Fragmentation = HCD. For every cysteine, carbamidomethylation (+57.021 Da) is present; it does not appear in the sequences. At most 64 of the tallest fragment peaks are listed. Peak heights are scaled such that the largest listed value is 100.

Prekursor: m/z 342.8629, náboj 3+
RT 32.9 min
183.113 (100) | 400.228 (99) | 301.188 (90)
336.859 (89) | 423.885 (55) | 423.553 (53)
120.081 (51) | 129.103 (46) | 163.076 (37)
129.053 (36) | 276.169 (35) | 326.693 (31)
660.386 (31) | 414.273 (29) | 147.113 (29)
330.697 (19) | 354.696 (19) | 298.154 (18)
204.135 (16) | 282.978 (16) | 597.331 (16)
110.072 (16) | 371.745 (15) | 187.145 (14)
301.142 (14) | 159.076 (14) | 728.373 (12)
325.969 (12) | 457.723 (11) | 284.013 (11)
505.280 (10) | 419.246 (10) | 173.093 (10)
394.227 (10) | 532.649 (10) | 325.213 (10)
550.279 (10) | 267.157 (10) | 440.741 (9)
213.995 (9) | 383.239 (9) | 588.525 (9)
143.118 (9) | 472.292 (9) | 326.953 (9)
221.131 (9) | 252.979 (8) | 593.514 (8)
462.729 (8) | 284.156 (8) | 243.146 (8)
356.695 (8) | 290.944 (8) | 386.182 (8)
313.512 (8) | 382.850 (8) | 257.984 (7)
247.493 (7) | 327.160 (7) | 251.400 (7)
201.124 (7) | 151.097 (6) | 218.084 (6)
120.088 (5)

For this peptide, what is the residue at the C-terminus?
K = lysine.

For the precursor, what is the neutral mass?
The calculation (m/z − 1.00728) × 3 returns 1025.567 Da.

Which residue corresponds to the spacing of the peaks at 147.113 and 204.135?
gap=57.022; residue=glycine (G); residue mass=57.021

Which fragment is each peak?
147.11: y1 +K; 204.14: y2 +G; 301.19: y3 +P; 151.10: y3^2; 414.27: y4 +L; 276.17: y5^2 +H; 326.69: y6^2 +T; 400.23: y7^2 +F; 267.16: y7^3; 440.74: b8^2; 129.10: y1-H2O; 298.15: b5-H2O^2; 354.70: b6-H2O^2; 336.86: parent-H2O^3; 386.18: FTH internal; 110.07: immonium H; 120.08: immonium F

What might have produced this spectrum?
QVFTHLPGK (secure)